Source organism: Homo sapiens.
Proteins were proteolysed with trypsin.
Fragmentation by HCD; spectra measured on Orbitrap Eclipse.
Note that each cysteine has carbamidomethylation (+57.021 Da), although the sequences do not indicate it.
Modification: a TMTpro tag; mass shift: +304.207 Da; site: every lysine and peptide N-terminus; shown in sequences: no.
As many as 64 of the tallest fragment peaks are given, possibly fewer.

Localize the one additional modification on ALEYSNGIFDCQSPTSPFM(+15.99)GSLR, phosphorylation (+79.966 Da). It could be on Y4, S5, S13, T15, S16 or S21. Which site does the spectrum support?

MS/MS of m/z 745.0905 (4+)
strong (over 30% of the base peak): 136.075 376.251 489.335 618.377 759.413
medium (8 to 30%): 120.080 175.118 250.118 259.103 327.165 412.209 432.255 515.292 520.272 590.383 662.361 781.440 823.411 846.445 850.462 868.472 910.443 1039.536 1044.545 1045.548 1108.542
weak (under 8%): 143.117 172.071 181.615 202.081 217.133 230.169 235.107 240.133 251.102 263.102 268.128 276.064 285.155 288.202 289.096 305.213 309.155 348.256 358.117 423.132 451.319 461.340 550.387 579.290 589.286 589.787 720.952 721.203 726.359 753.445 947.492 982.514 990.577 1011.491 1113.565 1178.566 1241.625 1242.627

For y9 at 1011.491 and y10 at 1108.542, S13 gives a match and placement on T15 gives none. Agreement with y8 at 910.443, y9 at 1011.491 and y10 at 1108.542 is found for S13 but not for S16. The observation of b5 at 868.472, b6 at 982.514 and b7 at 1039.536 is consistent with S13 and inconsistent with S5. Position of the modification: S13. Written out: ALEYSNGIFDCQS(+79.97)PTSPFM(+15.99)GSLR.

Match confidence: 99%
Fragment matches:
- 618.377: b3
- 136.075: imm(Y)
- 489.335: b2
- 759.413: y7-CH4SO
- 376.251: b1
- 781.440: b4
- 823.411: y7
- 1039.536: b7
- 120.080: imm(F)
- 432.255: y4
- 846.445: y8-CH4SO
- 1045.548: y10-CH4SO iso1
- 1044.545: y10-CH4SO
- 868.472: b5
- 515.292: y5-CH4SO
- 175.118: y1
- 1108.542: y10
- 412.209: y7 2+
- 910.443: y8
- 850.462: b5-H2O
- 590.383: a3
- 662.361: y6-CH4SO
- 259.103: int(SNG)
- 172.071: int(NG)
- 423.132: int(FDC)
- 579.290: y5
- 289.096: int(CQ)
- 348.256: a1
- 305.213: tag ion
- 726.359: y6
- 263.102: int(FD)
- 753.445: a4
- 947.492: y9-CH4SO
- 276.064: int(DC)
- 202.081: int(SN)
- 982.514: b6
- 1011.491: y9
- 589.787: y11-H3PO4 2+ iso1
- 285.155: int(NGI)
- 461.340: a2
- 288.202: y2
- 589.286: y11-H3PO4 2+
- 251.102: int(YS)
- 235.107: int(FD-CO)